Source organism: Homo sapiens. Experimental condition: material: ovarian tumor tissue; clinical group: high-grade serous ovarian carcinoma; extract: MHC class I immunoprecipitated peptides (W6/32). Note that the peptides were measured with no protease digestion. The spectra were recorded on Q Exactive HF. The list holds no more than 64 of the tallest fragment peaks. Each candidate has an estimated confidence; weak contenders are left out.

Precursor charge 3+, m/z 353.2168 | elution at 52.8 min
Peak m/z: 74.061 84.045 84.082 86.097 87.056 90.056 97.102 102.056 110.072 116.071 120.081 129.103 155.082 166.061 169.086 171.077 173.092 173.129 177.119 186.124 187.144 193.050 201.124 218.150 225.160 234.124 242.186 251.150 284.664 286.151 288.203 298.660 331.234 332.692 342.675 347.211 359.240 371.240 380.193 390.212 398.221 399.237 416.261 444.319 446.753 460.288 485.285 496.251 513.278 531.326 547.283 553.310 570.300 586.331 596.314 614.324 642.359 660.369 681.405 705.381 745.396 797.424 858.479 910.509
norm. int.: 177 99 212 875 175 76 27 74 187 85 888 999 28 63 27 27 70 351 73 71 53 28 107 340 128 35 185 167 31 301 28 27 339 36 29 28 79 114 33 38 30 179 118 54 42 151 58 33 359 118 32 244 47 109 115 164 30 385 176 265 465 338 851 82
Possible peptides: {"REINTILKA": "99%"}
Modifications: none | Theoretical neutral mass: 1056.6291 Da | Matched intensity: 36% | Backbone bonds with an ion: 7 of 8 | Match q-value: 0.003 | Residues the ladder does not order: R1-E2
Matched peaks: {"74.061": "imm T", "84.045": "imm E-H2O", "84.082": "imm K-NH3", "86.097": "imm L/I", "87.056": "imm N", "90.056": "y1", "102.056": "imm E", "201.124": "y2-NH3", "218.150": "y2", "286.151": "b2", "298.660": "b5-H2O^2", "331.234": "y3", "347.211": "precursor-H2O^3", "371.240": "a3", "399.237": "b3", "444.319": "y4", "485.285": "a4", "496.251": "b4-NH3", "513.278": "b4", "586.331": "a5", "596.314": "b5-H2O", "614.324": "b5"}